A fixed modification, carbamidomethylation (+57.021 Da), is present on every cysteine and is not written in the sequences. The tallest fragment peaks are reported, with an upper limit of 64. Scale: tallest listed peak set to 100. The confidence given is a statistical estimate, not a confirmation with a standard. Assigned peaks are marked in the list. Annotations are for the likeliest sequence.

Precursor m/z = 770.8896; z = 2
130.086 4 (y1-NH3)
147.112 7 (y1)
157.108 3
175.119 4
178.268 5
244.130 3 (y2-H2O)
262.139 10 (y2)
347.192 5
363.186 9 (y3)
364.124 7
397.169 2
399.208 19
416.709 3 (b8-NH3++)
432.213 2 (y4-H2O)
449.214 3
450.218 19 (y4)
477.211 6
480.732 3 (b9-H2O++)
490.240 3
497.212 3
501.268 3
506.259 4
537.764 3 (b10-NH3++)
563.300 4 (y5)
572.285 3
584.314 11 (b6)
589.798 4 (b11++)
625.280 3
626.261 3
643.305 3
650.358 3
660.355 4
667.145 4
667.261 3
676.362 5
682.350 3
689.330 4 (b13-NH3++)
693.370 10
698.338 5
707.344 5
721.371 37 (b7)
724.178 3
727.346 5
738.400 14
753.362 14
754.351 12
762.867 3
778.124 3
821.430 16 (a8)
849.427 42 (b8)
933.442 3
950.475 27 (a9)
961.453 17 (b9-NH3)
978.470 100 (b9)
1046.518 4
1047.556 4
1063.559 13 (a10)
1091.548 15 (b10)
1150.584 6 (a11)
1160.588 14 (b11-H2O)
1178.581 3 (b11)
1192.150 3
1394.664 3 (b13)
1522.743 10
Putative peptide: RPVSSGHQEISTDK (very strong, 98%)
Calculated monoisotopic mass: 1539.7641 Da
Intensity explained: 66%
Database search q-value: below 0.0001
Source protein: FAD-binding PCMH-type domain-containing protein (g.42833, A0A1B6G9B1)

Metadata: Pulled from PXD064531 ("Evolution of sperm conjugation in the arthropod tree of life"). Sample conditions: organism: Cuerna striata; material: spermatostyles (pooled from several males); extract: SDS-PAGE gel slice, in-gel tryptic digest; fraction: gel slice 2. Protease used: trypsin. Source instrument: Orbitrap Fusion Lumos.